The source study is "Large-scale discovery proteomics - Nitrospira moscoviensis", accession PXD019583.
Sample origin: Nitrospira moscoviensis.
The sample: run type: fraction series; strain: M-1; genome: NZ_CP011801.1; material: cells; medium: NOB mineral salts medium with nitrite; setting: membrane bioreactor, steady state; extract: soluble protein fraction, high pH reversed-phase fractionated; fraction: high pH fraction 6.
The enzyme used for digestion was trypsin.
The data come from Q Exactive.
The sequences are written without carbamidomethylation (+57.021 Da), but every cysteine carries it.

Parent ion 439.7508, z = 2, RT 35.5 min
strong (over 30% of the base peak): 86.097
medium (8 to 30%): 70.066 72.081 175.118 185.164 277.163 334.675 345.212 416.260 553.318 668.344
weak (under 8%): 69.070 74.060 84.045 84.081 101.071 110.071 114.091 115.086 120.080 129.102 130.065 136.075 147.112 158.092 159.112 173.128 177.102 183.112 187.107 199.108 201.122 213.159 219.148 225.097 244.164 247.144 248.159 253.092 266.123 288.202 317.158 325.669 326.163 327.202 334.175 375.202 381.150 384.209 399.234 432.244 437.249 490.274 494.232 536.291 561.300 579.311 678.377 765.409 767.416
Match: ISVFSPTK (99%)
Modified residues: none
Theoretical neutral mass: 877.4909 Da
Mass error: -4.4 ppm
Intensity explained: 56%
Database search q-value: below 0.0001
Source protein: Putative general secretion pathway protein D (NITMOv2_4575, A0A0K2GJ26)
Organism: Nitrospira moscoviensis
Residues the ladder does not order: none
Annotation: P immonium (70.066) | V immonium (72.081) | T immonium (74.060) | K-17 immonium (84.081) | L/I immonium (86.097) | F immonium (120.080) | y1-18 (129.102) | y1 (147.112) | internal SV-28 (159.112) | a2 (173.128) | b2-18 (183.112) | internal SV (187.107) | internal PT (199.108) | b2 (201.122) | internal VF-28 (219.148) | internal VF (247.144) | y2 (248.159) | y3-18 (327.202) | internal SVF (334.175) | y3 (345.212) | y4 (432.244) | y5-18 (561.300) | y5 (579.311) | y6 (678.377) | y7 (765.409)